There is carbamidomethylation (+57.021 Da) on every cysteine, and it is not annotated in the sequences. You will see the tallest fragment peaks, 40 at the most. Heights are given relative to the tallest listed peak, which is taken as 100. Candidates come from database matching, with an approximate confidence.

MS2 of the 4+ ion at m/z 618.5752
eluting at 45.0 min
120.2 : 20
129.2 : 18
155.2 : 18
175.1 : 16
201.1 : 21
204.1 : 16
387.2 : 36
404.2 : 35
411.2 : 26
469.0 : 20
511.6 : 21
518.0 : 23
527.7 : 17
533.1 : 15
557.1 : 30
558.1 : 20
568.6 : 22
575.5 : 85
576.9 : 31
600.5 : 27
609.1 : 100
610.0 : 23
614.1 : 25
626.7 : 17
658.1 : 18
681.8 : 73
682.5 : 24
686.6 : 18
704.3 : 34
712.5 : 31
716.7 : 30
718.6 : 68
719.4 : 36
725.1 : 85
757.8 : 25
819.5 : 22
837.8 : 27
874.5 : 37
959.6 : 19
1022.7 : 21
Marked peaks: 175.1 = y1 +R | 575.5 = y5 | 704.3 = y6 +E | 874.5 = y8 +GI | 511.6 = y9++ +F | 712.5 = y13++ | 837.8 = y15++ +HL | 681.8 = y19+++ | 725.1 = y20+++ +E | 757.8 = y21+++ +V | 201.1 = b2 +EA | 557.1 = b6 | 411.2 = b4-H2O | 614.1 = precursor-H2O++++ | 120.2 = F immonium
Peptide candidates:
* EAVEAGKLHLHGAHFGIETGELR | almost certain
Mods: none; Monoisotopic mass: 2470.2717 Da; Precursor mass error: -0.0 ppm; Order taken from the database: E1-A2, A5-G6, K7-L8, H9-L10, H11-H14, G16-I17, T19-L22

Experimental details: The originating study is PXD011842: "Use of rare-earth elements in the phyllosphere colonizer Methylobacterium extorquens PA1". The sample under study is from Methylorubrum extorquens PA1. Sample details: strain: PA1; material: bacterial cells. Proteolytic enzyme: trypsin. Fragment spectra were generated by HCD and measured on Orbitrap Fusion. MS2 resolution: low (0.5 m/z tolerance).